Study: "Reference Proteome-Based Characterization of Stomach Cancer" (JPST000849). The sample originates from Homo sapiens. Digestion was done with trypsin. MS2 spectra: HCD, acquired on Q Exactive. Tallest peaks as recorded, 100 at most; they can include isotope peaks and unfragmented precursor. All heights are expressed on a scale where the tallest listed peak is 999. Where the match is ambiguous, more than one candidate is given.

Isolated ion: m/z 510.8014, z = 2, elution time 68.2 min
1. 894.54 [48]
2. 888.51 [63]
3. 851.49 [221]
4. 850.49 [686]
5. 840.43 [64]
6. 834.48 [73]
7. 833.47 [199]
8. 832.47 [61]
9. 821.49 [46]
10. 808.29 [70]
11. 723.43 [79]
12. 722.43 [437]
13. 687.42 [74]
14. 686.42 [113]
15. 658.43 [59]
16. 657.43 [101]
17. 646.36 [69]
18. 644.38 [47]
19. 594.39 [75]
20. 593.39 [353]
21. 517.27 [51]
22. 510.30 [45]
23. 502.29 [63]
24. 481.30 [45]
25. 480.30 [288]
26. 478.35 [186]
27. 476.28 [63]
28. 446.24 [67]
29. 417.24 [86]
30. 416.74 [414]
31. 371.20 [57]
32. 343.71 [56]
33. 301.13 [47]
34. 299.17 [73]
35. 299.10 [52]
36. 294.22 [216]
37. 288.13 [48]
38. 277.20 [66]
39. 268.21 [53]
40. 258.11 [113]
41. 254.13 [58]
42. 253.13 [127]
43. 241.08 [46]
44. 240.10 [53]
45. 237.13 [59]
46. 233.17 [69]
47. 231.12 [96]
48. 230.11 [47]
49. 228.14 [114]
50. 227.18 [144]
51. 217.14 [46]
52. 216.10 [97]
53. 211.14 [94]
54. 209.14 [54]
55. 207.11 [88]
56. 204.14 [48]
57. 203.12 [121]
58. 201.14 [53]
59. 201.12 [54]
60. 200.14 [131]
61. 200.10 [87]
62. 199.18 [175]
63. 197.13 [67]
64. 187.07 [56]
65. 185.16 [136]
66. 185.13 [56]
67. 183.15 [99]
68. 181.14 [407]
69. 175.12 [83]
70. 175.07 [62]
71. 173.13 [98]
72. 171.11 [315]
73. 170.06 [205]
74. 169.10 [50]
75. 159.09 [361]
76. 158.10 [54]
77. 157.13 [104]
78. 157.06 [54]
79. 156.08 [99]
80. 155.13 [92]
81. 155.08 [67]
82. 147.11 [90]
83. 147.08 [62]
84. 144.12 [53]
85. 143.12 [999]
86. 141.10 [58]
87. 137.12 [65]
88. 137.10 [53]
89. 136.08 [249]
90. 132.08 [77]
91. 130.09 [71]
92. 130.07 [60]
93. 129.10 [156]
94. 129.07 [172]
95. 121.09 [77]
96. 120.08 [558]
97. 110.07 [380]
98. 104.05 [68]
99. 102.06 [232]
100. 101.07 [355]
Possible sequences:
1. AVQELWLR(+6), probability 0.99
PTMs: a heavy SILAC label on R8; Monoisotopic mass: 1019.5859 Da; Intensity explained: 46%; Backbone bonds with an ion: 6 of 7; Protein: Enoyl-CoA delta isomerase 1, mitochondrial (ECI1, P42126); Location: 127-134; Taxon: Homo sapiens; Order taken from the database: A1-V2
Assigned peaks: {"101.07": "imm. Q", "102.06": "imm. E", "143.12": "a2", "144.12": "a2 isotope", "159.09": "imm. W", "171.11": "b2", "181.14": "y1", "277.20": "y2-NH3", "294.22": "y2", "299.17": "b3", "371.20": "internal QEL", "416.74": "y6-H2O^2", "417.24": "y6-H2O^2 isotope", "480.30": "y3", "481.30": "y3 isotope", "502.29": "parent-NH3^2", "593.39": "y4", "594.39": "y4 isotope", "722.43": "y5", "832.47": "y6-H2O", "833.47": "y6-NH3", "850.49": "y6", "851.49": "y6 isotope"}